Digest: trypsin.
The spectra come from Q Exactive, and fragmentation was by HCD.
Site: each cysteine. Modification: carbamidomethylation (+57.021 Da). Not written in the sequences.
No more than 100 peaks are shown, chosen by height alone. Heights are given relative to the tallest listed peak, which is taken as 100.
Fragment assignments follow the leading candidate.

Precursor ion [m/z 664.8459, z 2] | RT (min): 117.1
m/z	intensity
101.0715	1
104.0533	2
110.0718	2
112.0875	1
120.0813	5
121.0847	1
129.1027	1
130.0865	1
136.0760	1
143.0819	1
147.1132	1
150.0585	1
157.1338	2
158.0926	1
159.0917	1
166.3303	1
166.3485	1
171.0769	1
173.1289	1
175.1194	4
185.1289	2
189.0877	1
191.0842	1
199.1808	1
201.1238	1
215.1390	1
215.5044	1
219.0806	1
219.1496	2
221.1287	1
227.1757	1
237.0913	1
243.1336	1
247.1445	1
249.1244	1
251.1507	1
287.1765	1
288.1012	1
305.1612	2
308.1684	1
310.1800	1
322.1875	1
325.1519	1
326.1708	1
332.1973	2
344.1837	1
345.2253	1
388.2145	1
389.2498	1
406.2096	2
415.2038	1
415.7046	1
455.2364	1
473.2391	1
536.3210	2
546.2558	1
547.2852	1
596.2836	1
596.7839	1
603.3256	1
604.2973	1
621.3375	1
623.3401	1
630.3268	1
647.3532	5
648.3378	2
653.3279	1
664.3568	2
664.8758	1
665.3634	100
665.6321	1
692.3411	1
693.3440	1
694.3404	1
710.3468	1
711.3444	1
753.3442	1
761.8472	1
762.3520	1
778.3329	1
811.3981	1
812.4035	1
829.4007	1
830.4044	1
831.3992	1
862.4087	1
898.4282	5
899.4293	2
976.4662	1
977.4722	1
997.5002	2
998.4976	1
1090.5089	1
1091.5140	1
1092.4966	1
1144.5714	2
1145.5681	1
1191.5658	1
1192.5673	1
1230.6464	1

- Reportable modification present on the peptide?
  No, none to report.

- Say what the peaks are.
  y1 +R: 175.1194
y3 +LG: 345.2253
y5 +SD: 547.2852
y6 +Y: 710.3468
y7 +T: 811.3981
y8 +S: 898.4282
y9 +V: 997.5002
y10 +F: 1144.5714
b2 +AI: 185.1289
b3 +F: 332.1973
y1-NH3: 158.0926
y6-H2O: 692.3411
a2: 157.1338
R-NH3 immonium: 112.0875
F immonium: 120.0813
Y immonium: 136.0760
F immonium M+1: 121.0847
y6-H2O M+1: 693.3440
y6 M+1: 711.3444
y7 M+1: 812.4035
y8 M+1: 899.4293
y9 M+1: 998.4976
y10 M+1: 1145.5681

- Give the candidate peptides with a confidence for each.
  AIFVSTYSDLGR
Estimated probability: 0.99

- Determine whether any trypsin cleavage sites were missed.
  No missed sites.